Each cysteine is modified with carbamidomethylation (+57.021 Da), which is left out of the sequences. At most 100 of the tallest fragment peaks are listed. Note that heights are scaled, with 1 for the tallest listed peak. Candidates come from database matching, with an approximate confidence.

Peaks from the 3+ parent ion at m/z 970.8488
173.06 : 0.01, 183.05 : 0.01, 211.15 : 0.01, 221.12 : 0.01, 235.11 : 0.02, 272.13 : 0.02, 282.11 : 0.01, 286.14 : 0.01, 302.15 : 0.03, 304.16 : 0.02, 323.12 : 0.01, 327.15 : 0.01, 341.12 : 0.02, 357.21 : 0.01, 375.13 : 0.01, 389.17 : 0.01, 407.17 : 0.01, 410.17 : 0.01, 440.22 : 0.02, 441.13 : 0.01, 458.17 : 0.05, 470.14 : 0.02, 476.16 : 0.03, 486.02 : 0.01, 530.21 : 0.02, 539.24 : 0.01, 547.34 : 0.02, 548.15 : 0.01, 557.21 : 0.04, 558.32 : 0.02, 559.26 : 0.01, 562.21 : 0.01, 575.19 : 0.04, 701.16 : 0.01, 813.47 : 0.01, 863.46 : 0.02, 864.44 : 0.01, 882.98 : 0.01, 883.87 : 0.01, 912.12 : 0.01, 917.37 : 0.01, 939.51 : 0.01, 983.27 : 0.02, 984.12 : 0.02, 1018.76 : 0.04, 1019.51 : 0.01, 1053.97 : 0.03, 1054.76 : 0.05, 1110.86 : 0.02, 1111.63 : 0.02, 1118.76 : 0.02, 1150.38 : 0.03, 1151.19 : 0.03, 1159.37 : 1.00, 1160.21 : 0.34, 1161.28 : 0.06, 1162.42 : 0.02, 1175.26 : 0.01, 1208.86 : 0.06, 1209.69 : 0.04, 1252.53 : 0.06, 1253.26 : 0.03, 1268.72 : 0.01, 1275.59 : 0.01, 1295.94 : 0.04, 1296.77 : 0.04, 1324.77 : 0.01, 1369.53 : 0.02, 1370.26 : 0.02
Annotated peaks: 1054.76 = y21++; 1159.37 = y23++; 1252.53 = y25++; 1369.53 = y27++; 302.15 = b3-H2O; 476.16 = b5-H2O; 575.19 = b6-H2O
Leading candidate: ATFSSVPLAASISAVSLEVAQPGPSN[Deamidated]RPR (50%) / ATFSSVPLAASISAVSLEVAQPGPSNRPR at M+1 (10%) / ATFSSVPLAASISAVSLEVAQ[Deamidated]PGPSNRPR (10%)

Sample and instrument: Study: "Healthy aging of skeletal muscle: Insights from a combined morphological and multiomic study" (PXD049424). The specimen is from Homo sapiens. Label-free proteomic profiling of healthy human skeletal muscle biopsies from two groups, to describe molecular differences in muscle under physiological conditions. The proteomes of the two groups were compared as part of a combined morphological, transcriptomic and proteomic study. Recorded for this sample: material: skeletal muscle biopsy; clinical group: healthy (no neuromuscular disorder); extract: whole tissue protein lysate, tryptic digest. The proteins underwent trypsin digestion. The instrument in this experiment was Orbitrap Fusion Lumos; ions were fragmented by HCD. Fragment m/z values are accurate only to about 0.5.